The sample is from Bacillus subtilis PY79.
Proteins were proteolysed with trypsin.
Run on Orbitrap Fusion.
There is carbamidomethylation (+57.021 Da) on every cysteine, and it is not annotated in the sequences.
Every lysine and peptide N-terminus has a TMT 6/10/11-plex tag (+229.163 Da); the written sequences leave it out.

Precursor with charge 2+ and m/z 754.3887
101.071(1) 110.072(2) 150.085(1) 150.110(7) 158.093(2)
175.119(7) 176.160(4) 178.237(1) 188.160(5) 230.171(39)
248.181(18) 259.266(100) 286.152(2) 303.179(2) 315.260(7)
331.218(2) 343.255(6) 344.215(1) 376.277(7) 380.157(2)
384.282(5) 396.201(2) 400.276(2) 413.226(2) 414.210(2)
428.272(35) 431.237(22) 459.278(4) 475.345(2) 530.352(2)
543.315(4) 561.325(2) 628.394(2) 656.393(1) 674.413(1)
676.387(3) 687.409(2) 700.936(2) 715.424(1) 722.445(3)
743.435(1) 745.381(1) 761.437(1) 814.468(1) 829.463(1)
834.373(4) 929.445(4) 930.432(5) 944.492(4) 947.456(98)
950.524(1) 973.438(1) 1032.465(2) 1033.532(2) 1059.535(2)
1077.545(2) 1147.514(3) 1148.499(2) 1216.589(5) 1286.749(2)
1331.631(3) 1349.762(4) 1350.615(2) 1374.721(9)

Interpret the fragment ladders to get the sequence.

Precursor neutral mass is 1506.763 Da (m/z 754.3887, charge state 2+).

The y ions, taken from the C-terminus, build up from water plus a proton (19.018):
y1 175.119: +156.101 = R
y2 303.179: +128.060 = Q
y3 431.237: +128.058 = Q
y(n) 834.373: +403.136 = an unresolved gap
y(n) 947.456: +113.083 = L/I
Taking the last y ion from MH+ leaves 560.31 = an unresolved gap

The b series is read from the N-terminus and starts from a proton (1.007):
b1 343.255: +342.248 = L/I with the terminal +229.16
b(n) 561.325: +218.070 = a gap consistent with A + M(+15.99), or M + S
b(n) 674.413: +113.088 = L/I
b(n) 761.437: +87.024 = S
b(n) 1077.545: +316.108 = an unresolved gap
Remaining mass between the last b ion and MH+ - H2O: 412.21 = an unresolved gap

So far the sequence reads L<gap 218.070>LS<gap 316.108>QQR, with masses in place of the unread parts. L stands for leucine or isoleucine, which have the same mass.

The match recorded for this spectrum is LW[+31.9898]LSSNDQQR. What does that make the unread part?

218.070 Da is W[+31.9898], whose residues add up to 218.069.
316.108 Da is SND, whose residues add up to 316.102.
Peptide mass: 1506.763 Da (calculated).

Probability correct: 90%
Ion assignments:
mz,ion
947.456,y8
230.171,cleaved tag
431.237,y3
175.119,y1
315.260,a1
343.255,b1
930.432,y8-NH3
543.315,b2-H2O
834.373,y7
929.445,y8-H2O
1147.514,y9-H2O
561.325,b2
1148.499,y9-NH3
158.093,y1-NH3
286.152,y2-NH3
303.179,y2
1077.545,b7
1059.535,b7-H2O
414.210,y3-NH3
413.226,y3-H2O
656.393,b3-H2O
745.381,precursor-H2O++
761.437,b4
743.435,b4-H2O
101.071,Q immonium
674.413,b3